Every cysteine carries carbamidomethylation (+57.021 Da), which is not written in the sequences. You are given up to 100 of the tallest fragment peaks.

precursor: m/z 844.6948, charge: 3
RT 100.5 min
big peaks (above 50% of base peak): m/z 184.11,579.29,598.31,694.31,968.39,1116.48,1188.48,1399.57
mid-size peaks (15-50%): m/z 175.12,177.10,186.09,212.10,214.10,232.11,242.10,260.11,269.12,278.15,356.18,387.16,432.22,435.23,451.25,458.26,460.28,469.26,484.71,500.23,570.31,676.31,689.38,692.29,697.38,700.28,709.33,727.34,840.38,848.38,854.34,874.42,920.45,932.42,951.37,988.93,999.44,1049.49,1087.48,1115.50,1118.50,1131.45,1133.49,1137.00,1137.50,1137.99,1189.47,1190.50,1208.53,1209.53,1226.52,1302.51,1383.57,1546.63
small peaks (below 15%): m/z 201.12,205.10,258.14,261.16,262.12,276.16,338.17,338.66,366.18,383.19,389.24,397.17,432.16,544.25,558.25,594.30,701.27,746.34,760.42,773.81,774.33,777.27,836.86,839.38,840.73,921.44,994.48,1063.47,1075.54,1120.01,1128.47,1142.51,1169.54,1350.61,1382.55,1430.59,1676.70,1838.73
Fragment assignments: y1 175.12 | internal FG-28 177.10 | internal PN-28 184.11 | internal TV 201.12 | internal FG 205.10 | internal PN 212.10 | a2 232.11 | b2-18 242.10 | b2 260.11 | internal PNG 269.12 | b6-18^2 338.66 | y4 432.22 | internal PTVH 435.23 | b8-18^2 484.71 | b9-18^2 558.25 | y5 579.29 | y6-18 676.31 | y6 694.31 | y12^2 700.28 | internal PTVHYE 727.34 | y13^2 773.81 | b13-17^2 774.33 | b7-18 839.38 | b7-17 840.38 | y7 854.34 | y8-17 951.37 | y8 968.39 | b9-18 1115.50 | b9-17 1116.48 | y19-17^2 1128.47 | y9 1131.45 | b9 1133.49 | y19^2 1137.00 | y19^2 iso1 1137.50 | y10 1188.48 | y11 1302.51 | y12-17 1382.55 | y12 1399.57 | y13 1546.63 | b15 1838.73
Putative peptide: QMPTVHYEFPNGYNCDFGAER (0.99)
Monoisotopic mass: 2531.0634 Da; Matched intensity: 50%; Cleavages seen: 12 of 20; Neutral mass: 2531.063 Da

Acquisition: The sample analysed here came from Homo sapiens. Experimental condition: strain: K562; treatment: none (nuclear proteome); extract: nuclear extract, FASP digest; method: label-free, SAX fractionation; fraction: SAX pH 3. Fragment ions were generated by HCD.